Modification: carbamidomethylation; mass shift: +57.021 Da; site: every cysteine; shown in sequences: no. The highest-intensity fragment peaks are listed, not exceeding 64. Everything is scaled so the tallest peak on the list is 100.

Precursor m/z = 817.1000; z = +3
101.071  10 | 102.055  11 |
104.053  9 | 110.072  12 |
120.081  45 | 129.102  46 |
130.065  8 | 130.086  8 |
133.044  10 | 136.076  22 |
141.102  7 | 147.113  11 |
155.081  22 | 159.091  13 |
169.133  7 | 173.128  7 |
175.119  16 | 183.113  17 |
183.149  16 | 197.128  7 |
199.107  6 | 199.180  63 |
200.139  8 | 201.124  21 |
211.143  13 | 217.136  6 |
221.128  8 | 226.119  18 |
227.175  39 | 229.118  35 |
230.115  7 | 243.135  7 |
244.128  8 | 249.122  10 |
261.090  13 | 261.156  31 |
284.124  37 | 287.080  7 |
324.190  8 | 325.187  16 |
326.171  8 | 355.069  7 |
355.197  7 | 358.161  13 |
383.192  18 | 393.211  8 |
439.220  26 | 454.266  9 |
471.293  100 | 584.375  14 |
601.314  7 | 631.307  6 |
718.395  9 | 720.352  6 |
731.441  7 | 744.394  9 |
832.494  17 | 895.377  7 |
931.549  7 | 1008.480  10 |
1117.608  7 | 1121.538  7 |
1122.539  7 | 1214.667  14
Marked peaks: 102.06 is imm(E) | 104.05 is imm(M) | 120.08 is imm(F) | 129.10 is y1-H2O | 130.09 is y1-NH3 | 147.11 is y1 | 155.08 is int PG | 173.13 is int VT-CO | 183.11 is int VT-H2O | 183.15 is int LP-CO | 199.18 is a2 | 201.12 is int VT | 211.14 is int LP | 221.13 is int TF-CO | 227.18 is b2 | 229.12 is int EV | 244.13 is y2-NH3 | 249.12 is int TF | 261.09 is int ME | 261.16 is y2 | 284.12 is int PGE | 325.19 is int NLP | 383.19 is int PGEV | 439.22 is b7++ | 454.27 is y4-NH3 | 471.29 is y4 | 584.38 is y5 | 631.31 is int PGEVTF | 731.44 is y6 | 832.49 is y7 | 931.55 is y8 | 1008.48 is b8 | 1117.61 is y10 | 1122.54 is b9 | 1214.67 is y11
What it could be:
#1 ILMEFN(+0.98)KMNLPGEVTFLPLNK | more likely than not, 75%
#2 ILMEFNKMN(+0.98)LPGEVTFLPLNK | less likely, 25%
Too few site-determining ions to place the modification firmly.
Source protein: Structural maintenance of chromosomes protein 3 (SMC3, Q9UQE7)
Location: 572-592

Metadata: Sample source (organism): Homo sapiens. The study maps proteome changes in primary human peripheral blood mononuclear cells upon inflammatory stimulation and subsequent dexamethasone treatment. This dataset holds the nuclear protein fraction of untreated control cells from three donors, each split into four fractions and measured twice. The protease used was trypsin. For these spectra the fragmentation method was HCD.